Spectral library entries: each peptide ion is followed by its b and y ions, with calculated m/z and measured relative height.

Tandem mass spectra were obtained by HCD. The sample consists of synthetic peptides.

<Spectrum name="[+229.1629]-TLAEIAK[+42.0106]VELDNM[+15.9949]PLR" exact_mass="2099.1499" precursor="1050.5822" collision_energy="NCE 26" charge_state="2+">
<mass>175.119 331.218 385.256 444.302 515.339 644.382 646.334 757.466 828.503 998.608 1003.488 1097.677 1102.556 1226.719 1272.662 1343.699 1454.830 1456.783</mass>
<y>350 540 310 740 620 1000 900 900 710 760 290 650 280 510 290 290 460 240</y>
<ann>"y1" "b1" "y3" "b2" "b3" "b4" "y5" "b5" "b6" "b7" "y8" "b8" "y9" "b9" "y10" "y11" "b11" "y12"</ann>
</Spectrum>

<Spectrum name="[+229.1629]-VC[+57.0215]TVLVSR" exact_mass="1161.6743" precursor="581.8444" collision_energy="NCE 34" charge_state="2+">
<mass>175.119 262.151 329.239 361.219 474.303 489.269 590.317 674.420 689.385 802.469 834.450 901.538 988.570</mass>
<y>1000 150 560 80 90 130 250 100 560 560 420 240 150</y>
<ann>"y1" "y2" "b1" "y3" "y4" "b2" "b3" "y6" "b4" "b5" "y7" "b6" "b7"</ann>
</Spectrum>

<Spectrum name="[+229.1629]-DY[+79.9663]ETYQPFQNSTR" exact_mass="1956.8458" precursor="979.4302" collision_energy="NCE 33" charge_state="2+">
<mass>175.119 276.167 345.197 363.199 477.242 588.227 605.300 717.269 752.369 818.317 849.421 977.480 981.380 1109.439 1140.543 1241.591 1353.560 1370.634 1481.619 1613.663 1783.741</mass>
<y>310 120 470 170 190 110 150 290 70 190 1000 260 260 850 160 170 70 50 50 70 70</y>
<ann>"y1" "y2" "b1" "y3" "y4" "b2" "y5" "b3" "y6" "b4" "y7" "y8" "b5" "b6" "y9" "y10" "b8" "y11" "b9" "y12" "b12"</ann>
</Spectrum>

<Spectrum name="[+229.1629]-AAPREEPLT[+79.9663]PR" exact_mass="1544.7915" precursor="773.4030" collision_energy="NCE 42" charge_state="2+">
<mass>175.119 272.172 301.207 372.244 442.245 490.772 625.398 754.441 883.484 1093.620</mass>
<y>370 1000 180 210 60 70 30 40 160 40</y>
<ann>"y1" "y2" "b1" "b2" "b6²⁺" "b7²⁺" "b4" "b5" "b6" "b8"</ann>
</Spectrum>

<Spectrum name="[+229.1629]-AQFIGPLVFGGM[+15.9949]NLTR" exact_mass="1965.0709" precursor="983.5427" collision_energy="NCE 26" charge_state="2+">
<mass>175.119 276.167 301.207 389.251 429.266 503.294 576.334 689.418 707.350 746.440 764.372 833.443 911.440 956.577 1010.509 1055.645 1202.714 1220.646 1259.735 1277.667 1316.756 1390.751 1537.820 1665.878 1791.967</mass>
<y>180 40 360 30 450 40 570 1000 10 410 100 30 170 120 60 260 100 180 20 460 20 130 80 50 20</y>
<ann>"y1" "y2" "b1" "y3" "b2" "y4" "b3" "b4" "y6" "b5" "y7" "y15²⁺" "y8" "b7" "y9" "b8" "b9" "y11" "b10" "y12" "b11" "y13" "y14" "y15" "b15"</ann>
</Spectrum>

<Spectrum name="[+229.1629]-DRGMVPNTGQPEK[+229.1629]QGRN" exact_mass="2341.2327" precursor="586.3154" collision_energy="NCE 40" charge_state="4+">
<mass>133.061 251.153 279.664 289.162 345.184 346.183 353.203 394.718 416.254 443.244 474.242 480.775 500.266 518.944 529.301 550.790 579.300 593.331 621.841 623.673 643.330 666.359 666.688 685.367 689.360 729.387 756.377 777.913 788.429 827.447 831.500 921.478 999.524 1057.595 1157.594 1242.675 1285.652</mass>
<y>140 395 233 47 628 233 47 837 349 256 163 47 907 93 1000 349 837 70 326 93 651 70 116 186 209 721 93 465 279 47 23 47 93 140 70 23 47</y>
<ann>"y1" "b2²⁺" "b3²⁺" "y2" "b4²⁺" "y3" "y7³⁺" "b5²⁺" "y5²⁺" "b6²⁺" "y4" "y6²⁺" "b7²⁺" "y12³⁺" "y7²⁺" "b8²⁺" "b9²⁺" "y8²⁺" "y9²⁺" "b13³⁺" "b10²⁺" "b14³⁺" "y16³⁺" "b15³⁺" "b4" "y11²⁺" "b12²⁺" "y12²⁺" "b5" "y13²⁺" "y5" "y15²⁺" "b7" "y7" "b9" "y9" "b10"</ann>
</Spectrum>

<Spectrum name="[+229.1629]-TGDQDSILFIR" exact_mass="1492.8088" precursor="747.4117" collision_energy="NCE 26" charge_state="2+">
<mass>175.119 288.203 331.218 388.239 435.271 503.266 548.355 631.325 661.440 746.352 748.472 833.384 863.499 946.468 991.557 1059.552 1106.584 1163.605 1206.620 1319.704</mass>
<y>490 330 190 40 60 1000 70 40 30 920 930 100 40 210 720 250 30 190 240 200</y>
<ann>"y1" "y2" "b1" "b2" "y3" "b3" "y4" "b4" "y5" "b5" "y6" "b6" "y7" "b7" "y8" "b8" "y9" "y10" "b9" "b10"</ann>
</Spectrum>

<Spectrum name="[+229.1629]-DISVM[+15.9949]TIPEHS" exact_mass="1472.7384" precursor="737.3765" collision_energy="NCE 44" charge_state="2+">
<mass>106.050 243.109 345.197 458.281 469.204 545.313 644.382 791.417 892.465</mass>
<y>40 670 1000 420 90 740 560 120 40</y>
<ann>"y1" "y2" "b1" "b2" "y4" "b3" "b4" "b5" "b6"</ann>
</Spectrum>

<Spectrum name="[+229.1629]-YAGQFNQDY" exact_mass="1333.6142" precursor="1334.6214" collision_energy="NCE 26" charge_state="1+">
<mass>393.234 464.271 521.292 649.351 796.419 871.358 910.462 942.395 1038.521 1153.548</mass>
<y>130 180 110 370 340 20 310 90 340 1000</y>
<ann>"b1" "b2" "b3" "b4" "b5" "y7" "b6" "y8" "b7" "b8"</ann>
</Spectrum>

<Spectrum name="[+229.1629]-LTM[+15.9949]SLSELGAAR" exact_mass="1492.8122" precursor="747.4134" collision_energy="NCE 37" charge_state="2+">
<mass>175.119 343.254 374.215 444.302 487.299 616.341 678.369 703.373 791.453 816.457 903.489 1007.528</mass>
<y>1000 1000 125 500 750 125 125 250 125 250 375 250</y>
<ann>"y1" "b1" "y4" "b2" "y5" "y6" "b4" "y7" "b5" "y8" "y9" "b7"</ann>
</Spectrum>

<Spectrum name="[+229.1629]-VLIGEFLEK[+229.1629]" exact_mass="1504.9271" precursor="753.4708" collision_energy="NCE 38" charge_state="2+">
<mass>329.239 376.276 442.323 505.318 555.407 612.428 618.402 741.471 765.471 888.539 894.513 951.535 1001.623 1064.619 1130.666 1177.703</mass>
<y>1000 480 880 260 340 120 130 250 170 90 60 260 60 120 50 120</y>
<ann>"b1" "y1" "b2" "y2" "b3" "b4" "y3" "b5" "y4" "b6" "y5" "y6" "b7" "y7" "b8" "y8"</ann>
</Spectrum>

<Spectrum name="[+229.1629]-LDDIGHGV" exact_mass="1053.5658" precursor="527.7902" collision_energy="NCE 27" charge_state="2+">
<mass>175.108 312.167 343.254 369.188 440.740 458.281 469.251 482.272 573.308 597.299 686.392 743.414 880.473</mass>
<y>40 230 30 90 1000 70 730 270 580 30 140 710 30</y>
<ann>"y2" "y3" "b1" "y4" "b6²⁺" "b2" "b7²⁺" "y5" "b3" "y6" "b4" "b5" "b6"</ann>
</Spectrum>

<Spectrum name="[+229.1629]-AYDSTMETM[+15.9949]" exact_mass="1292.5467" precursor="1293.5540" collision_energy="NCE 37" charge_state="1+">
<mass>166.053 267.101 301.207 464.271 579.298 666.330 767.377 898.418 1027.460 1128.508</mass>
<y>20 30 380 210 1000 340 480 340 190 30</y>
<ann>"y1" "y2" "b1" "b2" "b3" "b4" "b5" "b6" "b7" "b8"</ann>
</Spectrum>

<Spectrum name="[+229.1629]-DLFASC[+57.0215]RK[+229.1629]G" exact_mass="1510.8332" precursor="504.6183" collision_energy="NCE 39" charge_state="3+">
<mass>295.203 345.197 375.218 418.734 433.297 454.253 458.281 527.787 540.279 584.329 605.350 676.387 749.429 763.419 836.461 907.498 923.449 1054.567 1079.551</mass>
<y>70 820 80 60 680 110 1000 190 160 870 860 480 20 160 30 60 30 30 20</y>
<ann>"y3²⁺" "b1" "y4²⁺" "y5²⁺" "y2" "y6²⁺" "b2" "y7²⁺" "b7²⁺" "y8²⁺" "b3" "b4" "y4" "b5" "y5" "y6" "b6" "y7" "b7"</ann>
</Spectrum>